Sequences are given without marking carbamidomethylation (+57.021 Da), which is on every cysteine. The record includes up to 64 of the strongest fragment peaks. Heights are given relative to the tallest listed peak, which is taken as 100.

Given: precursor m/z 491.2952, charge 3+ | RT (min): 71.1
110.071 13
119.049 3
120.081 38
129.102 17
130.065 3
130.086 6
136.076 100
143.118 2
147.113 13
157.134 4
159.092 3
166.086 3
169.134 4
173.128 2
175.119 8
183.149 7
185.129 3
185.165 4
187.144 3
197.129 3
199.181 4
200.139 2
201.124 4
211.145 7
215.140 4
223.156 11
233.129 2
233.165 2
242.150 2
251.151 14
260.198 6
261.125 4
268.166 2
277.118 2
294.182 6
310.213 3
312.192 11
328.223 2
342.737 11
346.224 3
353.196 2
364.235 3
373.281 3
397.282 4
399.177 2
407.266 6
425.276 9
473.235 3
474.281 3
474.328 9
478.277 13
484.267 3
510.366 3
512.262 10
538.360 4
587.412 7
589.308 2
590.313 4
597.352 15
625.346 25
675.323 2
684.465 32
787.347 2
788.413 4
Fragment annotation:
* 147.113 = y1 +K
* 260.198 = y2 +L
* 373.281 = y3 +L
* 187.144 = y3++
* 474.328 = y4 +T
* 587.412 = y5 +L
* 684.465 = y6 +P
* 342.737 = y6++
* 251.151 = b2 +HI
* 364.235 = b3 +I
* 478.277 = b5 +GG
* 625.346 = b6 +F
* 788.413 = b7 +Y
* 129.102 = y1-H2O
* 130.086 = y1-NH3
* 346.224 = b3-H2O
* 223.156 = a2
* 597.352 = a6
* 183.149 = int(PL-CO)
* 197.129 = int(LT-H2O)
* 211.145 = int(PL)
* 215.140 = int(LT)
* 233.129 = int(YP-CO)
* 261.125 = int(YP)
* 294.182 = int(PLT-H2O)
* 310.213 = int(LTL-H2O)
* 312.192 = int(PLT)
* 328.223 = int(LTL)
* 425.276 = int(PLTL)
* 538.360 = int(PLTLL)
* 110.071 = Imm-H
* 120.081 = Imm-F
* 136.076 = Imm-Y
What it could be: {"HIIGGFYPLTLLK": 0.99}
Calculated mass: 1470.8599 Da; Precursor mass error: +2.6 ppm; Matched intensity: 80%; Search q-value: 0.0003; Precursor neutral mass: 1470.864 Da

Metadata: The peptides result from digestion with trypsin. Setup: Orbitrap Exploris 480, HCD.